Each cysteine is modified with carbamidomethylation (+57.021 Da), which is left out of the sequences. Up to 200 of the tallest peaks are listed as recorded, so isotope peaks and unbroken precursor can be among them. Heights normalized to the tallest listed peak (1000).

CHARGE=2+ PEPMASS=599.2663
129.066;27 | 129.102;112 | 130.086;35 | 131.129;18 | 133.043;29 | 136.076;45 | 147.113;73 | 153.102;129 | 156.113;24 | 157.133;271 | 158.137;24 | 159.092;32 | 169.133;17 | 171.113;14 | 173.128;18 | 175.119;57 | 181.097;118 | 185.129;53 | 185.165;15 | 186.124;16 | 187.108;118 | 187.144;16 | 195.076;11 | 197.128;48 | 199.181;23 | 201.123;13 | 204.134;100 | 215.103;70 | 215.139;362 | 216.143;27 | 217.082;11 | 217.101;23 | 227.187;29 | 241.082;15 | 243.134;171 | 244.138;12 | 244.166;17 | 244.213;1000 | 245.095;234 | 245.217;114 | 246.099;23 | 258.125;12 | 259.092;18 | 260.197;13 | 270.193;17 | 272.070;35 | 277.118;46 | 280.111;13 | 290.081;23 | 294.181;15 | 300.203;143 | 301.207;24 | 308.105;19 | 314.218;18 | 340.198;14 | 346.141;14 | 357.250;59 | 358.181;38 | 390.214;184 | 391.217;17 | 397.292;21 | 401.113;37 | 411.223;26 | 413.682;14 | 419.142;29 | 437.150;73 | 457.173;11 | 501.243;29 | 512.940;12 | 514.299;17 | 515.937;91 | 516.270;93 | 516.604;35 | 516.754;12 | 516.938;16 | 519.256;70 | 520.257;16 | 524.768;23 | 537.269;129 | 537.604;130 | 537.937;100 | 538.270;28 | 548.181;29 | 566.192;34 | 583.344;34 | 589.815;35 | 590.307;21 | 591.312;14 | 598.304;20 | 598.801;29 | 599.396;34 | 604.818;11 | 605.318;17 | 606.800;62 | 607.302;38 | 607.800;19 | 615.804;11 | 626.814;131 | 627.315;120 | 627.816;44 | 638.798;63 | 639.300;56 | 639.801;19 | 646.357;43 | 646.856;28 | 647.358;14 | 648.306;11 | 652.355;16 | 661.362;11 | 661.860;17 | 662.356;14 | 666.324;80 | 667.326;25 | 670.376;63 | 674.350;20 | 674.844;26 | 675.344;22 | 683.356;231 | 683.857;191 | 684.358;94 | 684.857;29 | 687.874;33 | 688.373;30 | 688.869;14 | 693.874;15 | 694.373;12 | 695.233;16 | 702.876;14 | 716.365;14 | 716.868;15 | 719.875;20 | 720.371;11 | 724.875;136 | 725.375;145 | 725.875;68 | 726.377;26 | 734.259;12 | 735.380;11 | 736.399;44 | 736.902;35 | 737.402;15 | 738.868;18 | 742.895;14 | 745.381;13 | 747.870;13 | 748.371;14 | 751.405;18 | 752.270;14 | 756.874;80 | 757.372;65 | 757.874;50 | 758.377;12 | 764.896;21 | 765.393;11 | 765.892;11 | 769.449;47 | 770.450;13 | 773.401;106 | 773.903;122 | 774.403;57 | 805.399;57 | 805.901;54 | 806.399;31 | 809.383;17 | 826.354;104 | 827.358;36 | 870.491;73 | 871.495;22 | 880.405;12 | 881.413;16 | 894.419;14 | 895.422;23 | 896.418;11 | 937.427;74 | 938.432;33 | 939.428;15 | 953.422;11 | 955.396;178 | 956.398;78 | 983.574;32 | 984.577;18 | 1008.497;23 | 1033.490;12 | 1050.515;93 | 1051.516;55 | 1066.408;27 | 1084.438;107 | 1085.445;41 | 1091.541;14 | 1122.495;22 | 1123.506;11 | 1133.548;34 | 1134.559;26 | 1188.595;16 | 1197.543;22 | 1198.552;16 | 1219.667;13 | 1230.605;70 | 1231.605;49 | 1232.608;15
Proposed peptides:
1) LEECFEWGK, near certain
Mass error: +0.7 ppm
Matched intensity: 22%
Protein match: Type A flavoprotein, putative (EHI_159860, C4LX61)
Precursor neutral mass: 1196.518 Da
Residues the ladder does not order: none
Matched peaks: 129.102 -> y1-18, 130.086 -> y1-17, 133.043 -> imm(C(cam)), 147.113 -> y1, 159.092 -> imm(W), 186.124 -> y2-18, 187.108 -> y2-17, 204.134 -> y2, 215.139 -> a2, 216.143 -> a2 isotope, 243.134 -> b2, 244.138 -> b2 isotope, 390.214 -> y3, 391.217 -> y3 isotope, 413.682 -> y6^2+, 437.150 -> internal-ECF, 501.243 -> y4-18, 519.256 -> y4, 520.257 -> y4 isotope, 566.192 -> internal-EECF, 666.324 -> y5, 667.326 -> y5 isotope, 826.354 -> y6, 827.358 -> y6 isotope, 955.396 -> y7, 956.398 -> y7 isotope, 1084.438 -> y8, 1085.445 -> y8 isotope

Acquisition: This sample is of Entamoeba histolytica HM-1:IMSS origin. Conditions of this sample: strain: HM-1:IMSS; material: trophozoites; genotype: empty vector (pEhEx-HA mock); treatment: DSP crosslinking; medium: BIS medium; extract: anti-HA co-immunoprecipitation eluate. Proteolytic enzyme: trypsin. Spectra from Orbitrap Fusion Lumos.